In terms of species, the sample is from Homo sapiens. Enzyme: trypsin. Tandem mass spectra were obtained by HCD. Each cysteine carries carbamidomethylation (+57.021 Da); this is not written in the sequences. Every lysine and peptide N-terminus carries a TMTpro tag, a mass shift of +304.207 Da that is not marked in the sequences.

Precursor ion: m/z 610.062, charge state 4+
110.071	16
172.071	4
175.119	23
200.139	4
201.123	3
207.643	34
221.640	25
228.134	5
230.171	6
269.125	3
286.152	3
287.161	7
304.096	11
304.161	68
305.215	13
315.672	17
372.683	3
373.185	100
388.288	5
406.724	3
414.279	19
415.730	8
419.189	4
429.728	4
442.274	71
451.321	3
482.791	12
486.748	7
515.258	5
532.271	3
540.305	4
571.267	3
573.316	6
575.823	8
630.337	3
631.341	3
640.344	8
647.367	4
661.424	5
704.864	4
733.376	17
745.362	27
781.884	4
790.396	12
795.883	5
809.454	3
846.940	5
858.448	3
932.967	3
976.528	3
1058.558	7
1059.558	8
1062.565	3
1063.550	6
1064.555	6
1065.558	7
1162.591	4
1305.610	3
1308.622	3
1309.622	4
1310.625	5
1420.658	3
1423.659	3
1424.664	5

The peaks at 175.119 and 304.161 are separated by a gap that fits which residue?
The residue matching the gap of 129.042 is glutamate (E), residue mass 129.043.

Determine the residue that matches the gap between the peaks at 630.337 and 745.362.
Subtraction gives 115.025, which matches the residue mass of aspartate (D) (115.027).

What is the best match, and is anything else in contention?
HMGDLNGEEADKLDER
Estimated confidence: 99%

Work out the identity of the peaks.
175.119 [y1]; 304.161 [y2]; 419.189 [y3]; 532.271 [y4]; 482.791 [y5^2+]; 540.305 [y6^2+]; 575.823 [y7^2+]; 640.344 [y8^2+]; 704.864 [y9^2+]; 733.376 [y10^2+]; 790.396 [y11^2+]; 846.940 [y12^2+]; 932.967 [y14^2+]; 442.274 [b1]; 221.640 [b1^2+]; 573.316 [b2]; 287.161 [b2^2+]; 630.337 [b3]; 315.672 [b3^2+]; 745.362 [b4]; 373.185 [b4^2+]; 858.448 [b5]; 429.728 [b5^2+]; 486.748 [b6^2+]; 515.258 [b7^2+]; 286.152 [y2-H2O]; 1062.565 [y6-NH3]; 631.341 [y8-H2O^2+]; 781.884 [y11-NH3^2+]; 571.267 [b8-NH3^2+]; 414.279 [a1]; 172.071 [internal NG]; 200.139 [internal LN-CO]; 228.134 [internal LN]; 304.096 [internal MGD]; 661.424 [internal DKL]; 110.071 [H immonium]; 305.215 [whole tag]

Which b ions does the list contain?
b1, b2, b3, b4, b5, b6 and b7.

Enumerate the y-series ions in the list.
y1, y2, y3, y4, y5, y6, y7, y8, y9, y10, y11, y12 and y14.

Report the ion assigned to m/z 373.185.
For m/z 373.185, the assignment is b4^2+: the first 4 residues (HMGD), charge 2+.